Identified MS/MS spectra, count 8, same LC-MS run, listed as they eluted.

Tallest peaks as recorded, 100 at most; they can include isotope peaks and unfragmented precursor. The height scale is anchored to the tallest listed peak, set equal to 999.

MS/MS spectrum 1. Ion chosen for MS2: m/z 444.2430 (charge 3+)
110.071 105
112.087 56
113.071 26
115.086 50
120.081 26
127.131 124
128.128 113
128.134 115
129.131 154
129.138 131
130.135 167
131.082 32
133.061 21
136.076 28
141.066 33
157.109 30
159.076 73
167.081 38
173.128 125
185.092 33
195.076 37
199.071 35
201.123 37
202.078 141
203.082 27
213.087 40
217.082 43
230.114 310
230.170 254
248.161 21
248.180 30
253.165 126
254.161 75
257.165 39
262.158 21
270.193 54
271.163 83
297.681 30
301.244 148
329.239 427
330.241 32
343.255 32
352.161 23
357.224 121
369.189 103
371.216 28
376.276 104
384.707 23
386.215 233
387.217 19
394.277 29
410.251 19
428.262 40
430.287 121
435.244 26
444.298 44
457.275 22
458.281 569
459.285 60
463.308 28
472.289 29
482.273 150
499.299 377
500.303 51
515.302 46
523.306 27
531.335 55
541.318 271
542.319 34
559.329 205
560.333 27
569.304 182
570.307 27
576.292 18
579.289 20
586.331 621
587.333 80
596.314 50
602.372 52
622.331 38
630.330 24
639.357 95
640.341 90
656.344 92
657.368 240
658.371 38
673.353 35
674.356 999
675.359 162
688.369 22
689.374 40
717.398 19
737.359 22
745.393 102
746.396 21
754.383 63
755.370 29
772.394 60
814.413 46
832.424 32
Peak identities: 133.061 = y1 +N, 230.114 = y2 +P, 386.215 = y3 +R, 499.299 = y4 +L, 586.331 = y5 +S, 657.368 = y6 +A, 772.394 = y7 +D, 329.239 = b1 +(+229.16)-V, 458.281 = b2 +E, 559.329 = b3 +T, 674.356 = b4 +D, 745.393 = b5 +A, 832.424 = b6 +S, 213.087 = y2-17, 369.189 = y3-17, 482.273 = y4-17, 569.304 = y5-17, 639.357 = y6-18, 640.341 = y6-17, 754.383 = y7-18, 755.370 = y7-17, 541.318 = b3-18, 656.344 = b4-18, 814.413 = b6-18, 301.244 = a1, 430.287 = a2, 531.335 = a3, 717.398 = a5, 131.082 = AS-28 internal, 141.066 = AS-18 internal, 159.076 = AS internal, 173.128 = SL-28 internal, 199.071 = TD-18 internal, 201.123 = SL internal, 217.082 = TD internal, 254.161 = RP internal, 270.193 = LR internal, 357.224 = SLR internal, 428.262 = ASLR internal, 112.087 = immonium R-17, 230.170 = cleaved tag, 127.131 = tag reporter, 128.128 = tag reporter, 128.134 = tag reporter, 129.131 = tag reporter, 129.138 = tag reporter, 130.135 = tag reporter, 330.241 = b1 isotope, 387.217 = y3 isotope, 459.285 = b2 isotope, 500.303 = y4 isotope, 542.319 = b3-18 isotope, 560.333 = b3 isotope, 570.307 = y5-17 isotope, 587.333 = y5 isotope, 658.371 = y6 isotope, 675.359 = b4 isotope, 746.396 = b5 isotope
Putative IDs:
1. (+229.16)-VETDASLRPN: 0.99
PTMs: a TMT 6/10/11-plex tag on the N-terminus | Molecular formula: C53[13C]4H96N15[15N]O20 | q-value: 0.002 | Measured neutral mass: 1329.707 Da

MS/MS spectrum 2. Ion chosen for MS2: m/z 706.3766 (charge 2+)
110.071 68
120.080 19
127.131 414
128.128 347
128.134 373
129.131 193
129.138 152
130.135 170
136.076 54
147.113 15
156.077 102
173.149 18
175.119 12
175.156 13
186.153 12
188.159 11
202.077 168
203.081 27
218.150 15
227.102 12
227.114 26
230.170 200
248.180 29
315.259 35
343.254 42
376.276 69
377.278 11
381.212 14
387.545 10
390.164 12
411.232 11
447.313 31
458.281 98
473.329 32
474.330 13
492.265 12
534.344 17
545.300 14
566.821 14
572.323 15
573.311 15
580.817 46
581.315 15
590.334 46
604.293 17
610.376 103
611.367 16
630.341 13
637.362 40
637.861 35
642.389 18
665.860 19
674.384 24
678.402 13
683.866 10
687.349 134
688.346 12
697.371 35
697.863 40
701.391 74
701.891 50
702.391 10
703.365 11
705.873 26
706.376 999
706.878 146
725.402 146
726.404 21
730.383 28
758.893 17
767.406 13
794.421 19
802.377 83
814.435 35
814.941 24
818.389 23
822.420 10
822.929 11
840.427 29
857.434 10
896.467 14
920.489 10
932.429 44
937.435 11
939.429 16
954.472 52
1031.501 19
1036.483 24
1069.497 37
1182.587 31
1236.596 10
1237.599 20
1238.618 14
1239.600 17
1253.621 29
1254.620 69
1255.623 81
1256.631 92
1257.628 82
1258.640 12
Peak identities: 376.276 = y1 +K(+229.16), 447.313 = y2 +A, 610.376 = y3 +Y, 725.402 = y4 +D, 840.427 = y5 +N(+0.98), 954.472 = y6 +N, 1069.497 = y7 +D, 343.254 = b1 +(+229.16)-L, 458.281 = b2 +D, 572.323 = b3 +N, 687.349 = b4 +N(+0.98), 802.377 = b5 +D, 1036.483 = b7 +YA, 822.420 = y5-18, 315.259 = a1, 697.371 = precursor-18^2+, 697.863 = precursor-17^2+, 706.376 = precursor^2+, 136.076 = immonium Y, 230.170 = cleaved tag, 127.131 = tag reporter, 128.128 = tag reporter, 128.134 = tag reporter, 129.131 = tag reporter, 129.138 = tag reporter, 130.135 = tag reporter, 377.278 = y1 isotope, 688.346 = b4 isotope, 706.878 = precursor^2+ isotope, 726.404 = y4 isotope
Putative IDs:
1. (+229.16)-LDNN(+0.98)DYAK(+229.16): 0.99
PTMs: a TMT 6/10/11-plex tag on the N-terminus, deamidation on N4 and a TMT 6/10/11-plex tag on K8 | Molecular formula: C56[13C]8H100N12[15N]2O21 | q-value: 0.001 | Source protein: DUF4595 domain-containing protein (EU348_03610, A0A411DIX2) | Measured neutral mass: 1410.739 Da

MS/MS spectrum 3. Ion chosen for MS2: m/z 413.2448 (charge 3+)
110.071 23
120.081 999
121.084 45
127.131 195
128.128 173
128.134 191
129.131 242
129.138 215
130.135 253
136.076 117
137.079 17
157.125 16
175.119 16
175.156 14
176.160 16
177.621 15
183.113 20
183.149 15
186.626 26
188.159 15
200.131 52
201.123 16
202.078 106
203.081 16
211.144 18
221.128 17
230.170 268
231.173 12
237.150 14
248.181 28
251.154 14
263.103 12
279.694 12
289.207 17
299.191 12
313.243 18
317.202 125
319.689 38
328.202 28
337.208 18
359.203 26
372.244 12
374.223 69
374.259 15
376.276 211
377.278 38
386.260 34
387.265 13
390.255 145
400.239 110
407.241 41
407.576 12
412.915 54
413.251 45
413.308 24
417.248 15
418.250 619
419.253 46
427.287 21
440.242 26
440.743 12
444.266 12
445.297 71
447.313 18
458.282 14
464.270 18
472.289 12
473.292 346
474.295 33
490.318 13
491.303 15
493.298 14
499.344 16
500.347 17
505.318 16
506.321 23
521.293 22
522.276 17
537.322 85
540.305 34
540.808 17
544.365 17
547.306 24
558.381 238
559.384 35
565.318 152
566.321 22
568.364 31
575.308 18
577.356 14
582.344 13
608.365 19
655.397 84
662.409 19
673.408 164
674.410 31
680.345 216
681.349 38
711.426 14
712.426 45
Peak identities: 376.276 = y1 +K(+229.16), 445.297 = y2 +S(-18.01), 558.381 = y3 +L, 279.694 = y3^2+, 673.408 = y4 +D, 337.208 = y4^2+, 317.202 = b1 +(+229.16)-S, 418.250 = b2 +T, 565.318 = b3 +F, 680.345 = b4 +D, 427.287 = y2-18, 655.397 = y4-18, 328.202 = y4-18^2+, 400.239 = b2-18, 547.306 = b3-18, 289.207 = a1, 390.255 = a2, 537.322 = a3, 407.241 = precursor-18^3+, 183.113 = LS(-18.01) internal, 263.103 = FD internal, 120.081 = immonium F, 230.170 = cleaved tag, 127.131 = tag reporter, 128.128 = tag reporter, 128.134 = tag reporter, 129.131 = tag reporter, 129.138 = tag reporter, 130.135 = tag reporter, 121.084 = immonium F isotope, 231.173 = cleaved tag isotope, 377.278 = y1 isotope, 407.576 = precursor-18^3+ isotope, 419.253 = b2 isotope, 559.384 = y3 isotope, 566.321 = b3 isotope, 674.410 = y4 isotope, 681.349 = b4 isotope
Putative IDs:
1. (+229.16)-STFDLS(-18.01)K(+229.16): 0.90
PTMs: a TMT 6/10/11-plex tag on the N-terminus, dehydration on S6 and a TMT 6/10/11-plex tag on K7 | Molecular formula: C51[13C]8H94N10[15N]2O16 | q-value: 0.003 | Source protein: Gliding motility-associated C-terminal domain-containing protein (EU348_17510, A0A411DR69) | Measured neutral mass: 1236.713 Da

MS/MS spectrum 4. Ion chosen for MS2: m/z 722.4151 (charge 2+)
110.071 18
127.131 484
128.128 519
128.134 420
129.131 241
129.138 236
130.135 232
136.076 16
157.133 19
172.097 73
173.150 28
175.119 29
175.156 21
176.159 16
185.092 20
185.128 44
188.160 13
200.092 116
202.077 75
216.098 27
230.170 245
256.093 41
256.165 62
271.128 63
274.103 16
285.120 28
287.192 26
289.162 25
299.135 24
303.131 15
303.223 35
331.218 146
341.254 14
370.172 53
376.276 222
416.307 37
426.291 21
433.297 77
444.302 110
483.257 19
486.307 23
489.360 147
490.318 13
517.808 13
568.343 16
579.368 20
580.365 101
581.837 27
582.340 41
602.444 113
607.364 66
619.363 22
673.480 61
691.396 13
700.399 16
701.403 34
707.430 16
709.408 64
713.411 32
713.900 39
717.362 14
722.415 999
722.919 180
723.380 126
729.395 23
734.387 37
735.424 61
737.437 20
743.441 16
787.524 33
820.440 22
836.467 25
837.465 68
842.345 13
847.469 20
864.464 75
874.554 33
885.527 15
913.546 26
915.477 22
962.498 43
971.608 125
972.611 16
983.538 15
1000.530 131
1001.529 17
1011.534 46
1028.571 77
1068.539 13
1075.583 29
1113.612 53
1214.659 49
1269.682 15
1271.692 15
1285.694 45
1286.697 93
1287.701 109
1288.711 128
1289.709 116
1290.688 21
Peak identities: 376.276 = y1 +K(+229.16), 490.318 = y2 +N, 619.363 = y3 +E, 734.387 = y4 +D, 847.469 = y5 +I, 962.498 = y6 +D, 1075.583 = y7 +I, 185.128 = b2 +IA, 256.165 = b3 +A, 717.362 = y4-17, 157.133 = a2, 713.411 = precursor-18^2+, 713.900 = precursor-17^2+, 722.415 = precursor^2+, 230.170 = cleaved tag, 127.131 = tag reporter, 128.128 = tag reporter, 128.134 = tag reporter, 129.131 = tag reporter, 129.138 = tag reporter, 130.135 = tag reporter, 722.919 = precursor^2+ isotope
Putative IDs:
1. IAAIIDIDENK(+229.16): 0.90
PTMs: a TMT 6/10/11-plex tag on K11 | Molecular formula: C61[13C]4H111N14[15N]O21 | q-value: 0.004 | Measured neutral mass: 1442.816 Da

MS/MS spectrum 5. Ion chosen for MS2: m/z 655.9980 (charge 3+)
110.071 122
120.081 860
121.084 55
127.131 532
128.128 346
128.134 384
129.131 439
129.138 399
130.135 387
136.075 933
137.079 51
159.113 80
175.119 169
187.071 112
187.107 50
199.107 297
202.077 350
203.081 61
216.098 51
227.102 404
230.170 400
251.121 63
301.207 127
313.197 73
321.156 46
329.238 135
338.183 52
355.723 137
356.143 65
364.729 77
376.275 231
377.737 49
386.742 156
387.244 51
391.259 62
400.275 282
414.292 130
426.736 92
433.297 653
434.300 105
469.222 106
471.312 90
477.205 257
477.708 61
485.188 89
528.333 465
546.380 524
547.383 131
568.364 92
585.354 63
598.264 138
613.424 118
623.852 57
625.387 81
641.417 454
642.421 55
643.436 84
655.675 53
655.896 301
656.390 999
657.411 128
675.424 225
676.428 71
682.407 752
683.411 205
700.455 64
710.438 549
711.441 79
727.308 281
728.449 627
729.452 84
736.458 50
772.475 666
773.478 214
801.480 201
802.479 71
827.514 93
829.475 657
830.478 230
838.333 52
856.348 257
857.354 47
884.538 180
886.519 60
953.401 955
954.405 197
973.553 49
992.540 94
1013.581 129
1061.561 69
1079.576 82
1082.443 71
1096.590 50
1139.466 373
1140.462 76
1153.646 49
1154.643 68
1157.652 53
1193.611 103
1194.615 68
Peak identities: 175.119 = y1 +R, 338.183 = y2 +Y, 469.222 = y3 +M, 598.264 = y4 +E, 727.308 = y5 +E, 856.348 = y6 +E, 953.401 = y7 +P, 477.205 = y7^2+, 1082.443 = y8 +E, 1139.466 = y9 +G, 301.207 = b1 +(+229.16)-A, 414.292 = b2 +I, 471.312 = b3 +G, 528.333 = b4 +G, 641.417 = b5 +L, 728.449 = b6 +S, 827.514 = b7 +V, 884.538 = b8 +G, 1013.581 = b9 +E, 321.156 = y2-17, 838.333 = y6-18, 710.438 = b6-18, 613.424 = a5, 700.455 = a6, 356.143 = EPE internal, 485.188 = EPEE internal, 136.075 = immonium Y, 230.170 = cleaved tag, 127.131 = tag reporter, 128.128 = tag reporter, 128.134 = tag reporter, 129.131 = tag reporter, 129.138 = tag reporter, 130.135 = tag reporter, 137.079 = immonium Y isotope, 477.708 = y7^2+ isotope, 642.421 = b5 isotope, 711.441 = b6-18 isotope, 729.452 = b6 isotope, 857.354 = y6 isotope, 954.405 = y7 isotope, 1140.462 = y9 isotope
Putative IDs:
1. (+229.16)-AIGGLSVGEPEEEMYR: 0.99
PTMs: a TMT 6/10/11-plex tag on the N-terminus | Molecular formula: C82[13C]4H137N20[15N]O29S | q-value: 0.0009 | Measured neutral mass: 1964.972 Da

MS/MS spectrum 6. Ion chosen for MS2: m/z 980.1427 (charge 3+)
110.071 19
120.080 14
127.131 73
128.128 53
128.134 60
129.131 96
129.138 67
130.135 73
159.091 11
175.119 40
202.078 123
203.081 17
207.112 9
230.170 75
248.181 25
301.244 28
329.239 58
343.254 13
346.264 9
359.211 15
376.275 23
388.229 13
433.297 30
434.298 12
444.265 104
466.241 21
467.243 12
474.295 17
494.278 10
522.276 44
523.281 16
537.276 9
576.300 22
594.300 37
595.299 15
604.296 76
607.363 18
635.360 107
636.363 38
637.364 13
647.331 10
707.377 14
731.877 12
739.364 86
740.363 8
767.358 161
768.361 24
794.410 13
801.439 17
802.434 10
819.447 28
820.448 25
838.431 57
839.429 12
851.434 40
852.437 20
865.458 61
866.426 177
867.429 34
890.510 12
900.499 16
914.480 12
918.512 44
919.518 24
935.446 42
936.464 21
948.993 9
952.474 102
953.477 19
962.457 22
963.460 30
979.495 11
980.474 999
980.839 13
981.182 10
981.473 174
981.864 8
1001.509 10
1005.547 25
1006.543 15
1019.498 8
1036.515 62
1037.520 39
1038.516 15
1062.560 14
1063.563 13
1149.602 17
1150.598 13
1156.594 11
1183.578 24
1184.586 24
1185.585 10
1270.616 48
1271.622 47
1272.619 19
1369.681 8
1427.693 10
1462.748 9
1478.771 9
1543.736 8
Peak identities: 175.119 = y1 +R, 466.241 = y4 +GSF, 537.276 = y5 +A, 594.300 = y6 +G, 707.377 = y7 +L, 794.410 = y8 +S, 851.434 = y9 +G, 1036.515 = y11 +GQ, 1183.578 = y12 +F, 1270.616 = y13 +S, 1369.681 = y14 +V, 359.211 = b1 +(+229.16)-E, 522.276 = b2 +Y, 635.360 = b3 +L, 819.447 = b5 +PS, 918.512 = b6 +V, 1005.547 = b7 +S, 1062.560 = b8 +G, 1149.602 = b9 +S, 962.457 = y10-17, 1019.498 = y11-17, 801.439 = b5-18, 900.499 = b6-18, 494.278 = a2, 607.363 = a3, 120.080 = immonium F, 230.170 = cleaved tag, 127.131 = tag reporter, 128.128 = tag reporter, 128.134 = tag reporter, 129.131 = tag reporter, 129.138 = tag reporter, 130.135 = tag reporter, 467.243 = y4 isotope, 523.281 = b2 isotope, 595.299 = y6 isotope, 636.363 = b3 isotope, 637.364 = b3 2nd isotope, 820.448 = b5 isotope, 852.437 = y9 isotope, 919.518 = b6 isotope, 1006.543 = b7 isotope, 1037.520 = y11 isotope, 1038.516 = y11 2nd isotope, 1063.563 = b8 isotope, 1150.598 = b9 isotope, 1184.586 = y12 isotope, 1185.585 = y12 2nd isotope, 1271.622 = y13 isotope, 1272.619 = y13 2nd isotope
Putative IDs:
1. (+229.16)-EYLPSVSGSM(+15.99)TN(+0.98)GVSFGQGSLGAGSFR: 0.90
PTMs: a TMT 6/10/11-plex tag on the N-terminus, oxidation on M10 and deamidation on N12 | Molecular formula: C124[13C]4H197N32[15N]O44S | Source protein: TolC family protein (EU348_18935, A0A411DS24) | Measured neutral mass: 2937.406 Da

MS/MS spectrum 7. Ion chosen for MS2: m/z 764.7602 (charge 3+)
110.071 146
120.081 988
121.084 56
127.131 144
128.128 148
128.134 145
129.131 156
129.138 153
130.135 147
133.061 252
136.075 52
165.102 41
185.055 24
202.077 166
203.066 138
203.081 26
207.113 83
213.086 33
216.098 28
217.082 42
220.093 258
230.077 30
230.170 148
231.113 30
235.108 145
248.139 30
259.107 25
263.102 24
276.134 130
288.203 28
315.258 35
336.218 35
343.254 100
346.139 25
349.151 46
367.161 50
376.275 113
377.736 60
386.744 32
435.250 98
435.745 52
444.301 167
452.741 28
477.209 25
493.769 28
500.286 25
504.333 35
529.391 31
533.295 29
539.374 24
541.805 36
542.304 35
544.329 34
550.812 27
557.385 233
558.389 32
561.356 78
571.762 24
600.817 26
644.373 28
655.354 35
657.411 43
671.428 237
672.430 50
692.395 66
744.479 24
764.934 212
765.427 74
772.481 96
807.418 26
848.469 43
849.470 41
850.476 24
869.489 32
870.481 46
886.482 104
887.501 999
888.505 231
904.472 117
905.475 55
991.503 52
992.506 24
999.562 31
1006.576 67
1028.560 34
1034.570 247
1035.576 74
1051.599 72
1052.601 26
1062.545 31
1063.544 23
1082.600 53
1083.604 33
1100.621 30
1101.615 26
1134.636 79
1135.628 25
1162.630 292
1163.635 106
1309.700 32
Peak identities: 376.275 = y1 +K(+229.16), 504.333 = y3 +GA, 561.356 = y4 +G, 692.395 = y5 +M, 807.418 = y6 +D, 904.472 = y7 +P, 452.741 = y7^2+, 991.503 = y8 +S, 1062.545 = y9 +A, 544.329 = b3 +(+229.16)-SLN, 657.411 = b4 +L, 230.170 = cleaved tag, 127.131 = tag reporter, 128.128 = tag reporter, 128.134 = tag reporter, 129.131 = tag reporter, 129.138 = tag reporter, 130.135 = tag reporter, 905.475 = y7 isotope, 992.506 = y8 isotope, 1063.544 = y9 isotope
Putative IDs:
1. (+229.16)-SLNLEDLTIASPDMGGAK(+229.16) isolated at M+2: 0.90
PTMs: a TMT 6/10/11-plex tag on the N-terminus and a TMT 6/10/11-plex tag on K18 | Molecular formula: C93[13C]8H170N22[15N]2O33S | Source protein: ribose-phosphate diphosphokinase (EG352_15785, A0A1Z3W6P0) | Measured neutral mass: 2291.259 Da (M+2 peak)

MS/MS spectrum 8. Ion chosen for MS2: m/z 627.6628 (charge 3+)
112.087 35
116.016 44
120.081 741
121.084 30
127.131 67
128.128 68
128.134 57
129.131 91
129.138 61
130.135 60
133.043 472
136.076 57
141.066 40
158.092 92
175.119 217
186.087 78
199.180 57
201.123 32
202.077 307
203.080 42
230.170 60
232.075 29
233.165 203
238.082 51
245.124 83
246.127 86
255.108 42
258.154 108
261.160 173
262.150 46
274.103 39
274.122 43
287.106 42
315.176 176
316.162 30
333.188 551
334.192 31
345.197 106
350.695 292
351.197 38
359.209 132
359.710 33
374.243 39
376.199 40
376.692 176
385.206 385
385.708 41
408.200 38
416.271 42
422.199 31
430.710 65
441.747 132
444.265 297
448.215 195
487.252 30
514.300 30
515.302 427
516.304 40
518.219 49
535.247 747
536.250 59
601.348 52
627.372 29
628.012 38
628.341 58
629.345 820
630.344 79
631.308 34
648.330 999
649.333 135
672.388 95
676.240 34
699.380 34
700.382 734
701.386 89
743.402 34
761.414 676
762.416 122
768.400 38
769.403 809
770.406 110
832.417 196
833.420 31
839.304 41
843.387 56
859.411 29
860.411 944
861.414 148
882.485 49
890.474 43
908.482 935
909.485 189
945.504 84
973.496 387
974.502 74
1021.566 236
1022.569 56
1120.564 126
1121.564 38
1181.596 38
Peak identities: 175.119 = y1 +R, 262.150 = y2 +S, 333.188 = y3 +A, 448.215 = y4 +D, 535.247 = y5 +S, 648.330 = y6 +L, 761.414 = y7 +L, 908.482 = y8 +F, 1021.566 = y9 +I, 1181.596 = y10 +C(+57.02), 345.197 = b1 +(+229.16)-D, 444.265 = b2 +V, 515.302 = b3 +A, 629.345 = b4 +N, 700.382 = b5 +A, 860.411 = b6 +C(+57.02), 973.496 = b7 +I, 1120.564 = b8 +F, 158.092 = y1-17, 245.124 = y2-17, 315.176 = y3-18, 316.162 = y3-17, 518.219 = y5-17, 631.308 = y6-17, 743.402 = y7-18, 890.474 = y8-18, 843.387 = b6-17, 416.271 = a2, 601.348 = a4, 672.388 = a5, 832.417 = a6, 945.504 = a7, 186.087 = AN internal, 201.123 = LS internal, 232.075 = AC(+57.02) internal, 233.165 = IF-28 internal, 246.127 = C(+57.02)I-28 internal, 261.160 = IF internal, 274.103 = SDA internal, 274.122 = C(+57.02)I internal, 374.243 = IFL internal, 112.087 = immonium R-17, 120.081 = immonium F, 133.043 = immonium C(cam), 230.170 = cleaved tag, 127.131 = tag reporter, 128.128 = tag reporter, 128.134 = tag reporter, 129.131 = tag reporter, 129.138 = tag reporter, 130.135 = tag reporter, 121.084 = immonium F isotope, 334.192 = y3 isotope, 516.304 = b3 isotope, 536.250 = y5 isotope, 630.344 = b4 isotope, 649.333 = y6 isotope, 701.386 = b5 isotope, 762.416 = y7 isotope, 833.420 = a6 isotope, 861.414 = b6 isotope, 909.485 = y8 isotope, 974.502 = b7 isotope, 1022.569 = y9 isotope, 1121.564 = b8 isotope
Putative IDs:
1. (+229.16)-DVANAC(+57.02)IFLLSDASR: 0.99
PTMs: a TMT 6/10/11-plex tag on the N-terminus and carbamidomethylation on C6 | Molecular formula: C78[13C]4H134N21[15N]O26S | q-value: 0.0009 | Source protein: SDR family oxidoreductase (EU348_17385, A0A411DR46) | Measured neutral mass: 1879.967 Da

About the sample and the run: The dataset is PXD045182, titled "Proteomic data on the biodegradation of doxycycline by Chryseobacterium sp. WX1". The sample originates from Chryseobacterium sp. P567. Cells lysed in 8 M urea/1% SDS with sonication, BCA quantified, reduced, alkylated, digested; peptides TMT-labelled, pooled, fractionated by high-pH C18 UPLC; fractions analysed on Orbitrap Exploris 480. The sample: strain: WX1; material: cells; time: 24 h; medium: doxycycline degradation medium. The digest was prepared with trypsin. Precursors were fragmented using HCD; instrument: Orbitrap Exploris 480.